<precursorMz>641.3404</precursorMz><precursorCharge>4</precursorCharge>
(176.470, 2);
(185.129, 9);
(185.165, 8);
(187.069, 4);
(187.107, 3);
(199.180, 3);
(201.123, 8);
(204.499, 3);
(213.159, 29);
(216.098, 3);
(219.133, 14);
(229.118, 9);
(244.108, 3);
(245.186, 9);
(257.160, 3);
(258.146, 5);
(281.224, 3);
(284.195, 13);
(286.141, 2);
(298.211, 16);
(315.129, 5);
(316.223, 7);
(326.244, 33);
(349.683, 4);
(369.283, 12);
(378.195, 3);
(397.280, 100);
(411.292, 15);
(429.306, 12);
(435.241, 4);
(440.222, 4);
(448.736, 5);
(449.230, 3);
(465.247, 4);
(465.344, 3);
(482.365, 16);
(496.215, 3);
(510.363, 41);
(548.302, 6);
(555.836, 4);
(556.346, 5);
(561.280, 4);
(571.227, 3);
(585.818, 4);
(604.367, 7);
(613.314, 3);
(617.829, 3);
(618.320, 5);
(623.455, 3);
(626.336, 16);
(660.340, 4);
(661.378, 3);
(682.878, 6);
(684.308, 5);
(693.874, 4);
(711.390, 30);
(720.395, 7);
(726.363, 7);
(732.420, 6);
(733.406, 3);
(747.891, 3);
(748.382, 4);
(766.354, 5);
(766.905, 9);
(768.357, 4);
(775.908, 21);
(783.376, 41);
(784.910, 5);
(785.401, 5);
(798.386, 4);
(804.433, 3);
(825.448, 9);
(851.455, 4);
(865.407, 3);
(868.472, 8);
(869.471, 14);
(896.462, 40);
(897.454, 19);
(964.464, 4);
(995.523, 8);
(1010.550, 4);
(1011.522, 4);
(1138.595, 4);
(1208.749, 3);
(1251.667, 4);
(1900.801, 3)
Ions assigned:
825.448: y8
1010.550: y10 +KG
1251.667: y13 +PSG
626.336: y13++
711.390: y15++ +LG
804.433: y17++ +VS
216.098: b2 +SQ
748.382: b15++
869.471: b18++ +GKG
720.395: b22+++
187.107: y2-NH3
617.829: y13-NH3++
896.462: b19-NH3++
Top candidate: SQQVRPASTVSLGPSGKGARPPCPGK, 35%

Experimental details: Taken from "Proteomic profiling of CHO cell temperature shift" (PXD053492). Species sampled: Cricetulus griseus. Experimental condition: strain: CHO-K1 (monoclonal antibody producing); material: cells; medium: SFM-II; treatment: temperature shift to 31 °C. Enzymatic digestion was performed using trypsin. Acquisition details: instrument Orbitrap Eclipse, fragmentation HCD.